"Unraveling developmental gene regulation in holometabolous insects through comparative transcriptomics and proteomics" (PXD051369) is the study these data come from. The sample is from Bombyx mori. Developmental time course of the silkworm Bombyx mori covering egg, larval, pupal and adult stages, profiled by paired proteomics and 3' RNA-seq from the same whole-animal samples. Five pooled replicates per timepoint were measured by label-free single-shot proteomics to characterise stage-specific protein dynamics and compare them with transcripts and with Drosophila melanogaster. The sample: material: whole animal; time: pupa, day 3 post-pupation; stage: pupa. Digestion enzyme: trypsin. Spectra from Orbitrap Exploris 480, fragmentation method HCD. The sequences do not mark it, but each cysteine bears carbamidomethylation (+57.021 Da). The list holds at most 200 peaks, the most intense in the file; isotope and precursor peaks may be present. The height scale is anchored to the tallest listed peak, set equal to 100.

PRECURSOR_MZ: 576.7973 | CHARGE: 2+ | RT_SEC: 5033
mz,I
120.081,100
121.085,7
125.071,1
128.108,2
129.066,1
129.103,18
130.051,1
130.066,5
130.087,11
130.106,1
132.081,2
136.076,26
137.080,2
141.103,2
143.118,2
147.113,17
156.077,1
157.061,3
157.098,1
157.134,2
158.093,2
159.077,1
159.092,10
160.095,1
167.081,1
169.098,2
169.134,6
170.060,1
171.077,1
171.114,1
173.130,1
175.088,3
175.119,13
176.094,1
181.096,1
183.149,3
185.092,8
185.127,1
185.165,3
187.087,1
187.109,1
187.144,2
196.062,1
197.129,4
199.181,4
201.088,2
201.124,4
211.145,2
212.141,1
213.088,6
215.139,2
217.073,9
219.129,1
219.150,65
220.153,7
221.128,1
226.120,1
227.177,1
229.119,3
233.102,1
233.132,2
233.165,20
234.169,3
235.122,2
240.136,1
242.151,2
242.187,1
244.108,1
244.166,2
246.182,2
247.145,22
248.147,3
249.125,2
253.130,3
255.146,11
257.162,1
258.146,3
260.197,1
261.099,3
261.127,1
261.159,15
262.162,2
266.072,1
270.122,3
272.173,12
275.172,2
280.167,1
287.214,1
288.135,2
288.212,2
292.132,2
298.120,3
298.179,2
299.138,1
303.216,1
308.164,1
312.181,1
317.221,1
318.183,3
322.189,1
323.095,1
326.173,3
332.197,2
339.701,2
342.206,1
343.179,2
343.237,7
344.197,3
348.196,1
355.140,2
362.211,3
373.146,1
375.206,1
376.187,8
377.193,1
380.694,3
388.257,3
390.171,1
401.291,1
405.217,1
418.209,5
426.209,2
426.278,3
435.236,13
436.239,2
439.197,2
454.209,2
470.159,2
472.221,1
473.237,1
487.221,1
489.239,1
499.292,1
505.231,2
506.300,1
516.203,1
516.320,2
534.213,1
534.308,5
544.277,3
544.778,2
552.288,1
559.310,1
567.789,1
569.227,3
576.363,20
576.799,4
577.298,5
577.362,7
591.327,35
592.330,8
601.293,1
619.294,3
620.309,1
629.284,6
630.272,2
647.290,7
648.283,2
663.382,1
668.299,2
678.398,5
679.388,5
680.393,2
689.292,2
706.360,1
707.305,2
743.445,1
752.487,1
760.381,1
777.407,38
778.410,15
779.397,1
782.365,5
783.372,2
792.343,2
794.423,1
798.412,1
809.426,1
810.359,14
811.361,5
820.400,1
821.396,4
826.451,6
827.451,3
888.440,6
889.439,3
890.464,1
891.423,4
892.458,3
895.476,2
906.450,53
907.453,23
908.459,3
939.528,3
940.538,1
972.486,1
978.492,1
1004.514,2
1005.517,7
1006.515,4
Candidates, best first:
#1 FVEWGVYPR (0.99)
Molecular formula: C57H77N13O13
Monoisotopic mass: 1151.5764 Da
Mass error: +3.2 ppm
Intensity explained: 57%
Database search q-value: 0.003
Neutral mass: 1151.580 Da
Peptide ends: one end was not made by the enzyme
Matched peaks: {"120.081": "F immonium", "121.085": "F immonium 13C", "129.103": "internal GV-CO", "136.076": "Y immonium", "137.080": "Y immonium 13C", "157.098": "internal GV", "158.093": "y1-NH3", "159.092": "W immonium", "160.095": "W immonium 13C", "175.119": "y1", "201.124": "internal VE-CO", "219.150": "a2", "220.153": "a2 13C", "229.119": "internal VE", "244.108": "internal WG", "247.145": "b2", "248.147": "b2 13C", "255.146": "y2-NH3", "261.127": "internal YP", "272.173": "y2", "343.179": "internal WGV", "348.196": "a3", "376.187": "b3", "377.193": "b3 13C", "380.694": "y6-NH3++", "418.209": "y3-NH3", "435.236": "y3", "436.239": "y3 13C", "472.221": "internal VEWG", "534.308": "y4", "567.789": "precursor-H2O++", "576.799": "precursor++", "577.298": "precursor++ 13C", "591.327": "y5", "592.330": "y5 13C", "619.294": "b5", "760.381": "y6-NH3", "777.407": "y6", "778.410": "y6 13C", "888.440": "y7-H2O", "889.439": "y7-H2O 13C", "906.450": "y7", "907.453": "y7 13C", "908.459": "y7 13C2", "1005.517": "y8", "1006.515": "y8 13C"}